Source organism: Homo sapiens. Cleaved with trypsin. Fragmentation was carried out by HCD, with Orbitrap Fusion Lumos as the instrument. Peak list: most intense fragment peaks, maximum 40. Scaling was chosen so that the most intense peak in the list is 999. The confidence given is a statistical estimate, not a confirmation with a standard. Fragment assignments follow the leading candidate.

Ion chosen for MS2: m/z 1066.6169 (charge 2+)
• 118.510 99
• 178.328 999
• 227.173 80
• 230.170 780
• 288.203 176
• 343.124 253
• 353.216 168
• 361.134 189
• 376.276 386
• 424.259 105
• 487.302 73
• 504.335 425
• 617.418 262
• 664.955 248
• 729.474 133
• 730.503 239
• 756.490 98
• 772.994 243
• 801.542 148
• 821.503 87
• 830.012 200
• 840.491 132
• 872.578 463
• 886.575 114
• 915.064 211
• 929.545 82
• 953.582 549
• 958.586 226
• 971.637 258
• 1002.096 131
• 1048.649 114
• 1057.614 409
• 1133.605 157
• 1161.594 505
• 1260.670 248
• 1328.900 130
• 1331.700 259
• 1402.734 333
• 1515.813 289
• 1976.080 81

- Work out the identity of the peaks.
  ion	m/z
LI internal	227.173
whole tag	230.170
b4-H2O	343.124
b4	361.134
y1	376.276
y2-NH3	487.302
y2	504.335
y3	617.418
y8 2+	664.955
y9 2+	729.474
y4	730.503
y10 2+	772.994
y5	801.542
y11-NH3 2+	821.503
y11 2+	830.012
y6	872.578
y13 2+	915.064
y14 2+	958.586
y7	971.637
y15 2+	1002.096
precursor-H2O 2+	1057.614
a9	1133.605
b9	1161.594
b10	1260.670
y8	1328.900
b11	1331.700
b12	1402.734
b13	1515.813

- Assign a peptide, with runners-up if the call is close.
  #1 [Acetyl]-SSSGLNSEK[TMT6plex]VAALIQK[TMT6plex] [99%]

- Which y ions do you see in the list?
  y1, y2, y3, y4, y5, y6, y7, y8, y9, y10, y11, y13, y14 and y15.